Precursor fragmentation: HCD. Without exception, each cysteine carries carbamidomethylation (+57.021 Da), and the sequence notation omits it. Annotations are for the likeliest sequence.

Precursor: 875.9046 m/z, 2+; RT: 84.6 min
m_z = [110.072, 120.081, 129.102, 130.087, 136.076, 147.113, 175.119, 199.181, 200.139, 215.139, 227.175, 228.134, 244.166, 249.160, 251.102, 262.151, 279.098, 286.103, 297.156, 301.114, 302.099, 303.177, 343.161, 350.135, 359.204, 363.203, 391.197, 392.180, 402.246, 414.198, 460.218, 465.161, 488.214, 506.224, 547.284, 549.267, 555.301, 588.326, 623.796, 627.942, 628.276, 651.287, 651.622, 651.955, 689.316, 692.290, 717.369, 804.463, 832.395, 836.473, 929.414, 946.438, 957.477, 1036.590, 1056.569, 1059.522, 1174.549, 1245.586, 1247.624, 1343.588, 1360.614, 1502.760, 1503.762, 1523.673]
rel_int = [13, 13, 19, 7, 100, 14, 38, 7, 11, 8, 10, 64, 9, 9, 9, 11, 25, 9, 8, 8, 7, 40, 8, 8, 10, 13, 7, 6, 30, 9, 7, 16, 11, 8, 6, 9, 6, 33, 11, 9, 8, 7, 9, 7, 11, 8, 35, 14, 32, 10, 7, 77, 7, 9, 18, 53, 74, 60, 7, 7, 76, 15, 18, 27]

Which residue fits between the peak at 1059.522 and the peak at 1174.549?
The gap equals 115.027 and corresponds to aspartate (D), which has a residue mass of 115.027.

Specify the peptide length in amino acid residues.
15 residues long.

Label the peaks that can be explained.
ion	m/z
y1 +R	175.119
y2 +Q	303.177
y3 +V	402.246
y4 +W	588.326
y5 +E	717.369
y6 +D	832.395
y7 +N	946.438
y8 +L	1059.522
y9 +D	1174.549
y10 +A	1245.586
y11 +N[Deamidated]	1360.614
y12 +Y	1523.673
b3 +GGI	228.134
b4 +Y	391.197
b5 +N[Deamidated]	506.224
b7 +AD	692.290
y7-17	929.414
y11-17	1343.588
b5-18	488.214
a3	200.139
a4	363.203
int YN[Deamidated]-28	251.102
int YN[Deamidated]	279.098
int N[Deamidated]AD	302.099
int DLN	343.161
int YN[Deamidated]A	350.135
int IYN[Deamidated]	392.180
int ADLN	414.198
int YN[Deamidated]AD	465.161
imm. Y	136.076

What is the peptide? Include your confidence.
GGIYN[Deamidated]ADLNDEWVQR
How sure: 99%

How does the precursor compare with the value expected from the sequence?
Calculated m/z: 875.9052; error: -0.7 ppm.

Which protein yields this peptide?
Cystatin-SN (CST1, P01037), residues 32 to 46.

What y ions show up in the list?
y1, y2, y3, y4, y5, y6, y7, y8, y9, y10, y11 and y12.